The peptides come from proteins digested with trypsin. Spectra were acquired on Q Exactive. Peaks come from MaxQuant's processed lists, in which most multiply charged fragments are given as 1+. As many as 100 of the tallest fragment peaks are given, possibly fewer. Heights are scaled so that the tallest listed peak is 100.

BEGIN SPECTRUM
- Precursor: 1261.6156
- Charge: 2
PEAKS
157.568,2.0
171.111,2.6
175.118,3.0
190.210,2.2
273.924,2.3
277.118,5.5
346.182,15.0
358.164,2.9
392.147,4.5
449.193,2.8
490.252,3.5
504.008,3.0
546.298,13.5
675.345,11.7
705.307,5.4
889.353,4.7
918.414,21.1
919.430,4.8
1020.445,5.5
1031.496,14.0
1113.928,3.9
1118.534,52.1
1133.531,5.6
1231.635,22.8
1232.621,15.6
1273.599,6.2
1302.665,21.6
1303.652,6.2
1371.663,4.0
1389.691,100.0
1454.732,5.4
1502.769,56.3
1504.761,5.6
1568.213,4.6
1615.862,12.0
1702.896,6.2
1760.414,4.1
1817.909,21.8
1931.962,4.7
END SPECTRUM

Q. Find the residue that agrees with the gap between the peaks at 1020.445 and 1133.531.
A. The match is leucine or isoleucine (L/I): gap 113.086, residue mass 113.084.

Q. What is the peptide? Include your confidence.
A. AEFEDLDSLLSALSLNEESLGNR (secure)

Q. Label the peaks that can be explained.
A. 171.111 is internal LG, 175.118 is y1+, 277.118 is internal EF, 346.182 is y3+, 546.298 is y5+, 675.345 is y6+, 705.307 is b6+, 889.353 is b8-H2O+, 918.414 is y8+, 1020.445 is b9+, 1031.496 is y9+, 1118.534 is y10+, 1133.531 is b10+, 1231.635 is y11+, 1273.599 is b12-H2O+, 1302.665 is y12+, 1371.663 is y13-H2O+, 1389.691 is y13+, 1502.769 is y14+, 1615.862 is y15+, 1702.896 is y16+, 1817.909 is y17+

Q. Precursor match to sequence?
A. Against the calculated m/z of 1261.6165, the error is -0.7 ppm.

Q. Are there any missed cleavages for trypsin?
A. No missed sites.

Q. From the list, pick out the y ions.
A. y1, y3, y5, y6, y8, y9, y10, y11, y12, y13, y14, y15, y16 and y17.